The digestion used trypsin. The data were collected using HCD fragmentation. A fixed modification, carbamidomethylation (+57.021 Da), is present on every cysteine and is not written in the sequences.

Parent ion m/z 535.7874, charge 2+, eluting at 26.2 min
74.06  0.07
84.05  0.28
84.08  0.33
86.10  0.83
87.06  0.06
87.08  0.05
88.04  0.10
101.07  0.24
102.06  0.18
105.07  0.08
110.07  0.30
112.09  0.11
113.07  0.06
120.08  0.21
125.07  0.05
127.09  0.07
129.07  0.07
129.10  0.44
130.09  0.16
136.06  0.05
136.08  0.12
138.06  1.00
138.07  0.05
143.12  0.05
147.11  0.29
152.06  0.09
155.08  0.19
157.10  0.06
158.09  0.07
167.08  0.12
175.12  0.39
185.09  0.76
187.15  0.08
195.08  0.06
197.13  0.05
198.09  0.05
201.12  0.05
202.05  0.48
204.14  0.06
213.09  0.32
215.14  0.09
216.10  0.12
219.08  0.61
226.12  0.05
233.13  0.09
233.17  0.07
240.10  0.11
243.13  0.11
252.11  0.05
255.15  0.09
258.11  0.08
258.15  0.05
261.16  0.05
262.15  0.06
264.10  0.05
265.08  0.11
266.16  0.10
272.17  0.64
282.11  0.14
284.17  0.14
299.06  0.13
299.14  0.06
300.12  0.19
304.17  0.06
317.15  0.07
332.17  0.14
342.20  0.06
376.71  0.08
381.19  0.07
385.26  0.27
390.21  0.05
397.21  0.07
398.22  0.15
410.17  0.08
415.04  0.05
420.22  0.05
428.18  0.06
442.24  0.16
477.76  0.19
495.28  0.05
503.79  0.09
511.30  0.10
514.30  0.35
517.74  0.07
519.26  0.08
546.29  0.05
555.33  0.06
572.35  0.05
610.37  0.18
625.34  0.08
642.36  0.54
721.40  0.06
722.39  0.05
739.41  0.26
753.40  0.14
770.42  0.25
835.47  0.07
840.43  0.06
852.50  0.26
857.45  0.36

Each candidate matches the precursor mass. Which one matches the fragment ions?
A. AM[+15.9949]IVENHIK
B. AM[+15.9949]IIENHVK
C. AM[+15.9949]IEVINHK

The peptide is AM[+15.9949]IEVINHK (C).

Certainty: confident
Peak assignments:
147.11 → y1
284.17 → y2
398.22 → y3
511.30 → y4
610.37 → y5
739.41 → y6
852.50 → y7
219.08 → b2
332.17 → b3
129.10 → y1-H2O
130.09 → y1-NH3
266.16 → y2-H2O
381.19 → y3-NH3
721.40 → y6-H2O
722.39 → y6-NH3
835.47 → y7-NH3
155.08 → b2-CH4SO
503.79 → prec-CH4SO 2+
342.20 → int(IEV)
84.05 → Imm-E-H2O
84.08 → Imm-K-NH3
86.10 → Imm-L/I
87.06 → Imm-N
102.06 → Imm-E
110.07 → Imm-H
Looks chimeric with: DPSQQELPR [z=2] - y1 175.12, b2 213.09, y2 272.17, b3 300.12, y3 385.26, b4 428.18, y4 514.30, y5 642.36, y6 770.42, y7 857.45